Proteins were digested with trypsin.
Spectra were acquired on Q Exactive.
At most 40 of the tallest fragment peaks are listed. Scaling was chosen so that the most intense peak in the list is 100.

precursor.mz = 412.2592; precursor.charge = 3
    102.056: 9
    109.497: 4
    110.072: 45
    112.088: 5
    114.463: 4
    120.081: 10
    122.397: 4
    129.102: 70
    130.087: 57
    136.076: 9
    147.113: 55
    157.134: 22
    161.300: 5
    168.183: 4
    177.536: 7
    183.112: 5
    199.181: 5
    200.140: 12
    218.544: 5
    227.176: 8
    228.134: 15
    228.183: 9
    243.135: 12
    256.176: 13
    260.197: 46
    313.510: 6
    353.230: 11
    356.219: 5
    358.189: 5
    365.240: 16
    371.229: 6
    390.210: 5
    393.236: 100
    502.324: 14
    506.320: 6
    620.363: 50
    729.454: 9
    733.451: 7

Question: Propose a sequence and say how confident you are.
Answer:
#1 RVHINILEIK - 99%

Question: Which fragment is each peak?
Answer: 102.06 -> imm E | 110.07 -> imm H | 112.09 -> imm R-NH3 | 120.08 -> b2-NH3^2+ | 129.10 -> y1-H2O | 130.09 -> y1-NH3 | 147.11 -> y1 | 199.18 -> int. IL-CO | 200.14 -> int. IN-CO | 227.18 -> int. IL | 228.13 -> int. IN | 228.18 -> a2 | 243.14 -> int. LE | 256.18 -> b2 | 260.20 -> y2 | 356.22 -> int. ILE | 365.24 -> a3 | 371.23 -> y3-H2O | 393.24 -> b3 | 502.32 -> y4 | 506.32 -> b4 | 620.36 -> b5 | 729.45 -> y6 | 733.45 -> b6

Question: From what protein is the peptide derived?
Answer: Small ribosomal subunit protein uS3 (rpsC, P21465), residues 97 to 106.

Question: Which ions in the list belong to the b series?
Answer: b2, b3, b4, b5 and b6.

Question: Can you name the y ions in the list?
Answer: y1, y2, y4 and y6.